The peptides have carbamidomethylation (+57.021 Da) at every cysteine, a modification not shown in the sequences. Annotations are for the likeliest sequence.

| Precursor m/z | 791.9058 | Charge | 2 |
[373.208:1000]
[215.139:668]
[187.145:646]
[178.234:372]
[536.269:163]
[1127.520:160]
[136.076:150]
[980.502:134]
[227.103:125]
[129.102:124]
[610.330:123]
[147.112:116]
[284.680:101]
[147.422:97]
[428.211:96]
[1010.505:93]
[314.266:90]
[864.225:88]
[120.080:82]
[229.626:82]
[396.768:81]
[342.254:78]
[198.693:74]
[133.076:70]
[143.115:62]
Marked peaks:
* 147.112 = y1
* 373.208 = y3
* 536.269 = y4
* 980.502 = y8
* 1127.520 = y9
* 215.139 = b2
* 129.102 = y1-H2O
* 187.145 = a2
* 227.103 = PE internal
* 136.076 = imm(Y)
Peptide matches:
1) TLLQM(ox)TTELYPEK (prob. 0.99)
Precursor mass error: +0.7 ppm | Matched intensity: 67% | Bond coverage: 6 of 12 | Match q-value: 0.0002 | Protein's organism: Trichoplusia ni | Precursor neutral mass: 1581.797 Da

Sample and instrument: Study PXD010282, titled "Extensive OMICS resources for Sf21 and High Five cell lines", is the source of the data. Species in the dataset: Spodoptera frugiperda and Trichoplusia ni. Sample conditions: strain: High Five; material: cells; extract: tryptic peptides, high pH reversed-phase prefractionated; method: MaxQuant Andromeda peak list, HCD FTMS. The peptides come from proteins digested with trypsin. Fragment m/z values are singly charged equivalents where a charge could be assigned, and as recorded otherwise.